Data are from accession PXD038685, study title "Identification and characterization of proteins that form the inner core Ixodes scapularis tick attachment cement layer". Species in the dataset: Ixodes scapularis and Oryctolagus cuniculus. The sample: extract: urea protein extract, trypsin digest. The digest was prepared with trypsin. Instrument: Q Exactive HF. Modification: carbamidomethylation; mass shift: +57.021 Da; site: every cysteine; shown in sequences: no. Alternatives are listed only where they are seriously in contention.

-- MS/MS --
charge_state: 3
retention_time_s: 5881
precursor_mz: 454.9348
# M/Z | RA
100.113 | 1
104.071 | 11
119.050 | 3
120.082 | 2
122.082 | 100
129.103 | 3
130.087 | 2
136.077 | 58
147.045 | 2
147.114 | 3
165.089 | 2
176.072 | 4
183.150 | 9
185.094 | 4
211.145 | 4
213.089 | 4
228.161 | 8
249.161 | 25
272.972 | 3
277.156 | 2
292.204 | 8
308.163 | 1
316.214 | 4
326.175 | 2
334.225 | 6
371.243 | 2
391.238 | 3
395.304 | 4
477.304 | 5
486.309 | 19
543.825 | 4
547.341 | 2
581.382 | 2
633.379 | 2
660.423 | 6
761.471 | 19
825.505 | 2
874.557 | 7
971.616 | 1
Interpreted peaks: {"y1 +K": 147.114, "y3 +PF": 391.238, "y4 +R": 547.341, "y5 +L": 660.423, "y6 +T": 761.471, "y7 +L": 874.557, "y8 +P": 971.616, "y8++": 486.309, "y9++ +D": 543.825, "b2 +YL": 277.156, "y1-H2O": 129.103, "y1-NH3": 130.087, "y8-H2O++": 477.304, "a2": 249.161, "internal PL-CO": 183.150, "internal DP-CO": 185.094, "internal PL": 211.145, "internal DP": 213.089, "internal LDP": 326.175, "internal TLR": 371.243, "internal PLTLR": 581.382, "immonium F": 120.082, "immonium Y": 136.077}
Best match: YLDPLTLRPFK
ID confidence: 99%
Chemical formula: C66H103N15O16; Calculated monoisotopic mass: 1361.7707 Da; Explained intensity: 54%; Backbone bonds with an ion: 8 of 10; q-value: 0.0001